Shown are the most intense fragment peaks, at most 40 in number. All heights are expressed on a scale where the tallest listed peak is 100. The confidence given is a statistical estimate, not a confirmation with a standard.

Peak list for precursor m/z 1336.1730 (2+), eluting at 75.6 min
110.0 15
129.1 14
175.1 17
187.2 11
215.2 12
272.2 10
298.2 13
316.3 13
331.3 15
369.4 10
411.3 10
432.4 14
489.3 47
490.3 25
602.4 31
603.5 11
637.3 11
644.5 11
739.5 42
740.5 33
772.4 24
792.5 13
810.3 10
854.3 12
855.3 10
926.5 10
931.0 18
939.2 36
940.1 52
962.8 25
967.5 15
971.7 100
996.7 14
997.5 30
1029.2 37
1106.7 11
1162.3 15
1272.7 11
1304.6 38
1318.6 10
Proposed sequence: TLTIADNGVGM[Dioxidation]NRDDVIDHLGTIAK (very weak, 35%); alternatively something else (moderate, 65%)
Peak assignments:
331.3 → y3
432.4 → y4
489.3 → y5
602.4 → y6
739.5 → y7
854.3 → y8
967.5 → y9
1029.2 → y19(2+)
215.2 → b2
316.3 → b3
129.1 → y1-H2O
298.2 → b3-H2O
411.3 → b4-H2O
187.2 → a2
110.0 → H immonium
603.5 → y6+i

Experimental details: Proteins were proteolysed with trypsin. Mass spectrometer used: Orbitrap Fusion Lumos. The fragment scans are low resolution (about ±0.5 m/z).